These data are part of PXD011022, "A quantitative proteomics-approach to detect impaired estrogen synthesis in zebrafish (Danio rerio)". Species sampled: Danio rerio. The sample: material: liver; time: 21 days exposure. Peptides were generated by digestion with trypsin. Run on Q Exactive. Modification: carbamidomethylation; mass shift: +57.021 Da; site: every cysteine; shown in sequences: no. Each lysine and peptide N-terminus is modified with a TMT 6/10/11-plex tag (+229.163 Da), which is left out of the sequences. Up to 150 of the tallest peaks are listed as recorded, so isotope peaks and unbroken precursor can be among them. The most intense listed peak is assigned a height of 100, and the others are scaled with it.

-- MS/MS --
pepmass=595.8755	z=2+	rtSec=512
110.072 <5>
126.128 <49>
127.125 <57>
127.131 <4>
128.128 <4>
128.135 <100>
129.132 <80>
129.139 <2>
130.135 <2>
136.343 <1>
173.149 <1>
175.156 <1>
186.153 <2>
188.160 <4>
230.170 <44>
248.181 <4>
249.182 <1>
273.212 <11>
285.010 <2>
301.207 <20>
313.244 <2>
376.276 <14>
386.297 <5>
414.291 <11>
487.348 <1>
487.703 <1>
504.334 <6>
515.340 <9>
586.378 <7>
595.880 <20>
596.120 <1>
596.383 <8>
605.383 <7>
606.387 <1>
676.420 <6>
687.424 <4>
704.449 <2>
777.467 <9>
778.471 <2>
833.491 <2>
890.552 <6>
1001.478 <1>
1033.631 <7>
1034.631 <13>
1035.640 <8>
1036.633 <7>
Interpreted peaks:
376.276  y1
504.334  y2
605.383  y3
704.449  y4
890.552  y6
301.207  b1
586.378  b4
687.424  b5
273.212  a1
595.880  p^2+
230.170  tag ion
126.128  reporter
127.125  reporter
127.131  reporter
128.128  reporter
128.135  reporter
129.132  reporter
129.139  reporter
130.135  reporter
596.383  p^2+ isotope
606.387  y3 isotope
Call: AVSVTQK
Assignment confidence: firm
Other candidates: none close
Chemical formula: C47[13C]8H97N11[15N]2O15
Mass error: -6.0 ppm
Backbone bonds with an ion: 5 of 6
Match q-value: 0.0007
Taxon: Danio rerio
Observed mass: 1189.736 Da